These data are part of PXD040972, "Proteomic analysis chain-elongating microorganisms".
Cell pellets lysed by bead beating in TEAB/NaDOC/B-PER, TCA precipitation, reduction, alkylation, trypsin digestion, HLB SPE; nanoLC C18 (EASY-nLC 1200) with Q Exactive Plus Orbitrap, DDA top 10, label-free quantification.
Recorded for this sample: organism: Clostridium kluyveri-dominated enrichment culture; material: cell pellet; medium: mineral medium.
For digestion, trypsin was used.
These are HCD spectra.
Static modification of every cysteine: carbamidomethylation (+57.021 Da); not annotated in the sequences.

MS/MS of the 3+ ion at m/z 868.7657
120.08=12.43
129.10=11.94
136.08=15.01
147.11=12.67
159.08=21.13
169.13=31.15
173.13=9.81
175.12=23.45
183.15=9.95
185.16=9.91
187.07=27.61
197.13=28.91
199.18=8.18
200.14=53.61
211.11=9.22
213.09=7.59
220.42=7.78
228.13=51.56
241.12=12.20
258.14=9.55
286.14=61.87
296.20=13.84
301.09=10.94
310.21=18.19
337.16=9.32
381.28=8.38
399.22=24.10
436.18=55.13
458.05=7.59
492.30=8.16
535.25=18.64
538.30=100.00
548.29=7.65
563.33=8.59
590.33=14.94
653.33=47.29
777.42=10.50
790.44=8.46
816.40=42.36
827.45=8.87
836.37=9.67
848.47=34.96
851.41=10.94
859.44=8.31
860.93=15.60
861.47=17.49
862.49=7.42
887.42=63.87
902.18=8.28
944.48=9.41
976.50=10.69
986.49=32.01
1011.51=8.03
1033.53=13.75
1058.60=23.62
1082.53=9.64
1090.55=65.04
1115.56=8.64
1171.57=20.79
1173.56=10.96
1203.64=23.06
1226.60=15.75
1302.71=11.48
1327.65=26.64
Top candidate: DAVLIQHAPIGCGTGQVAYN(deam)SIYR
How sure: 0.99
PTMs: deamidation on N20
Elemental formula: C114H178N32O36S
Intensity explained: 52%
Cleavages seen: 13 of 23
Measured neutral mass: 2603.275 Da
Order not shown by the fragments: D1-A2, I5-H7, P9-I10, G11-T14, G15-Q16, S21-Y23
Peaks accounted for: 136.08 -> Imm-Y | 159.08 -> a2 | 175.12 -> y1 | 187.07 -> b2 | 200.14 -> QV-CO internal | 228.13 -> QV internal | 258.14 -> a3 | 286.14 -> b3 | 399.22 -> b4 | 538.30 -> y4 | 653.33 -> y5 | 777.42 -> b7 | 816.40 -> y6 | 848.47 -> b8 | 859.44 -> b17 2+ | 887.42 -> y7 | 976.50 -> b19 2+ | 986.49 -> y8 | 1058.60 -> b10 | 1171.57 -> y10